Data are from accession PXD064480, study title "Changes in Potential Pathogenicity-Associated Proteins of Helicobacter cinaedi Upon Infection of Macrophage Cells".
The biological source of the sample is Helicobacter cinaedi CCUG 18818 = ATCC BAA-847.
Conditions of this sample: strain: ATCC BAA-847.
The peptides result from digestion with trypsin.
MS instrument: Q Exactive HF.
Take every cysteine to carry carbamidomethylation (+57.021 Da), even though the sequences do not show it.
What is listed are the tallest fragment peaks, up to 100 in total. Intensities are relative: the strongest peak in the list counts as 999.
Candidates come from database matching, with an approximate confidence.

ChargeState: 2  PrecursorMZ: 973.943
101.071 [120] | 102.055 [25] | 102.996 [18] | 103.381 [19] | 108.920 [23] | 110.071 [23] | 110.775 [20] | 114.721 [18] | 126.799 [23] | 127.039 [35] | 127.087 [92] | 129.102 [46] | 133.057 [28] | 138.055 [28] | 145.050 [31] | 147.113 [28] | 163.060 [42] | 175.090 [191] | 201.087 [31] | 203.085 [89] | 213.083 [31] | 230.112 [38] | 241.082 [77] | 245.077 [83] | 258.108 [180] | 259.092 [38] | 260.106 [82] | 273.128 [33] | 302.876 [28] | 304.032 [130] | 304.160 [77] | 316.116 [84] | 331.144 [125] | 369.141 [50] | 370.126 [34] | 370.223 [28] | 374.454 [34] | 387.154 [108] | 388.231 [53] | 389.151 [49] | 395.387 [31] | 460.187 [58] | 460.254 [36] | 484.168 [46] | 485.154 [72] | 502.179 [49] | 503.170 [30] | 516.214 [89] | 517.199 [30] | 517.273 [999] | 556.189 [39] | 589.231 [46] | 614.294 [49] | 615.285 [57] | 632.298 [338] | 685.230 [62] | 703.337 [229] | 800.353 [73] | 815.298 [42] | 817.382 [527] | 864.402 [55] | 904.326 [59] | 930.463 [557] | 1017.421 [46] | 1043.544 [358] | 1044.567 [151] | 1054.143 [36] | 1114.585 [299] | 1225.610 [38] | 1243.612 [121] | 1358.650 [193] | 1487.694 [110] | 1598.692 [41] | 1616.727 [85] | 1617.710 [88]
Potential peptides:
* AMQEEDEALLNAN[+0.9840]GGVRE 99%
Mods: deamidation on N13; Intensity explained: 78%; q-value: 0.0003
Explained peaks:
ion	m/z
y5	517.27
y9	930.46
y8	817.38
y10	1043.54
y6	632.30
y11	1114.59
y7	703.34
y13	1358.65
a2	175.09
internal-QE	258.11
b3	331.14
y12	1243.61
imm. Q	101.07
y14	1487.69
internal-QEE	387.15
b2	203.09
y15	1616.73
internal-DEA	316.12
internal-ED	245.08
internal-MQ	260.11
y2	304.16
internal-EE-18	241.08
y8-17	800.35
b8	904.33
b4	460.19
y16-17(2+)	864.40
internal-QEE-18	369.14
internal-QEED	502.18
y6-18	614.29
internal-MQE	389.15
b5	589.23
b9	1017.42
b7-18	815.30
y12-18	1225.61
internal-EE	259.09
internal-QE-28	230.11
y4	460.25
internal-EA	201.09
imm. E	102.06